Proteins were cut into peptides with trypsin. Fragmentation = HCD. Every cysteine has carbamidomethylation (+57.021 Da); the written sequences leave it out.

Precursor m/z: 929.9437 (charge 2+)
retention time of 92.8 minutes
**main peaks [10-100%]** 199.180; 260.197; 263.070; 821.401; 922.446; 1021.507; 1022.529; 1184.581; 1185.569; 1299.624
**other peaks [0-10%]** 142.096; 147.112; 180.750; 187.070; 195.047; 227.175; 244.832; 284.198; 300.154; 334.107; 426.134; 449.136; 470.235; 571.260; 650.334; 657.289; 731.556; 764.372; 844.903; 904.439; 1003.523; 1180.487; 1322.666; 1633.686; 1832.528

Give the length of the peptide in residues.
The peptide has 17 residues.

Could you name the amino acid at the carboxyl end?
The residue is lysine (K).

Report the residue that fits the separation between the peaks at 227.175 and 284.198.
The difference is 57.023, which corresponds to glycine (G), residue mass 57.021.

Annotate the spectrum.
147.112 y1 +K
260.197 y2 +L
650.334 y6
764.372 y7 +N
821.401 y8 +G
922.446 y9 +T
1021.507 y10 +V
1184.581 y11 +Y
227.175 b2 +LL
284.198 b3 +G
904.439 y9-H2O
657.289 b6-H2O
199.180 a2
187.070 int(GE)
263.070 int(M[+15.9949]D)
300.154 int(LGE)
334.107 int(GEM[+15.9949])
426.134 int(M[+15.9949]DY)
449.136 int(GEM[+15.9949]D)

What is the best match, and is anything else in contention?
1) LLGEM[+15.9949]DYVTGNSSSELK	almost certain

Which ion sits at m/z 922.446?
m/z 922.446, ion y9, the last 9 residues (TGNSSSELK), charge 1+.